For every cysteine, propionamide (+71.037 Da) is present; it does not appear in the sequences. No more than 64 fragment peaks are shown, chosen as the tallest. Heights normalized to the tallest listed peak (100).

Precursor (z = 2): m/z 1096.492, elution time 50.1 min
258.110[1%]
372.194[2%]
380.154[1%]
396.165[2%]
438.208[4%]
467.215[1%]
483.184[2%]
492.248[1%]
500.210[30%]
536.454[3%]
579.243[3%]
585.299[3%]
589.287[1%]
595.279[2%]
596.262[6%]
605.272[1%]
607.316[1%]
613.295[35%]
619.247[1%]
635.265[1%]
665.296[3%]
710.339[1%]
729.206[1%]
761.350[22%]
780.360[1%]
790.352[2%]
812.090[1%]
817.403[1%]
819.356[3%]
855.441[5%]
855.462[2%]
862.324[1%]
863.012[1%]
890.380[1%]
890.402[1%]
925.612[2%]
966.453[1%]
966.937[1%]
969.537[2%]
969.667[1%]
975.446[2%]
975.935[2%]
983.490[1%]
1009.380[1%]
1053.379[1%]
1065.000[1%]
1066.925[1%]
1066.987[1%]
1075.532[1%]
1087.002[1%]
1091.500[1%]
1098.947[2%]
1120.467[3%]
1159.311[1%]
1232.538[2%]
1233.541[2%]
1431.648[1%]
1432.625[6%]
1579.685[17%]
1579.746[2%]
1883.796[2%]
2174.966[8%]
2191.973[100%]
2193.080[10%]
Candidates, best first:
- NQQEIPSYLNDEPPEGSM(+15.99)K (high, 90%)
Mods: oxidation on M18 | Elemental formula: C92H142N24O36S | Intensity explained: 71% | Protein match: Transmembrane protein 263 (TMEM263, Q8WUH6) | Protein positions: 7-25
Annotation:
438.208: y(4)
483.184: b(4)-NH3
500.210: b(4)
585.299: a(5)
595.279: b(5)-H2O
596.262: b(5)-NH3
613.295: b(5)
710.339: b(6)
761.350: y(7)
780.360: b(7)-NH3
790.352: y(14)²⁺
890.402: y(8)
966.453: y(17)-H2O²⁺
966.937: y(17)-NH3²⁺
975.446: y(17)²⁺
1232.538: y(11)
1431.648: b(12)
1579.685: y(14)
2191.973: prec

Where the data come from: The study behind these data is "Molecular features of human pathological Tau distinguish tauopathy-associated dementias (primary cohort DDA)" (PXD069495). Sampled organism(s): Homo sapiens. Recorded for this sample: material: cerebral cortex; clinical group: chronic traumatic encephalopathy; extract: sarkosyl-insoluble fraction. Digested with trypsin. Mass spectrometer used: timsTOF Pro.